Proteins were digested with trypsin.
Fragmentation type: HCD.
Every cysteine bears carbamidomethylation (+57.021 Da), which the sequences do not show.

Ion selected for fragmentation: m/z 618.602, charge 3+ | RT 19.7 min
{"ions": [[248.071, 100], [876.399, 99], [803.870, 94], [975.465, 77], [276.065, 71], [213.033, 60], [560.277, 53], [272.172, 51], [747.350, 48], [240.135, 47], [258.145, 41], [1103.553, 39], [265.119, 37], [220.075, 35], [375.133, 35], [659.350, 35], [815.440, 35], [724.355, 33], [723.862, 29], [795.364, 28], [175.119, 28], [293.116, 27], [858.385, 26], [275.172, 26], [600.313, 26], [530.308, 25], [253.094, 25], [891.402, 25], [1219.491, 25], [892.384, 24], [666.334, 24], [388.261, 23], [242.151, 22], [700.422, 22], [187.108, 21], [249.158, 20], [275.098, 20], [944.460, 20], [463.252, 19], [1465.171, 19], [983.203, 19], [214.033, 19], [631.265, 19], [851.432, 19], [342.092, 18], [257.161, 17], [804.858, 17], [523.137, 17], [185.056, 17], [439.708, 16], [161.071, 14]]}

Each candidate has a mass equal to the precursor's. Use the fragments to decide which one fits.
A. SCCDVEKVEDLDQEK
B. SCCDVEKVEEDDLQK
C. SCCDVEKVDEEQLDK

Final answer: B, SCCDVEKVEEDDLQK. The b and y ion matches total 9 for A, 11 for B and 8 for C.

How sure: very strong
Peak identities: 220.08 (a(2)+), 242.15 (LQ internal), 248.07 (b(2)+), 257.16 (y(2)-H2O+), 258.15 (y(2)-NH3+), 275.17 (y(2)+), 276.07 (CD internal), 375.13 (CDV internal), 388.26 (y(3)+), 523.14 (b(4)+), 666.33 (y(11)++), 723.86 (y(12)++), 747.35 (y(6)+), 795.36 (y(13)-NH3++), 803.87 (y(13)++), 858.39 (y(7)-H2O+), 876.40 (y(7)+), 975.47 (y(8)+), 1103.55 (y(9)+)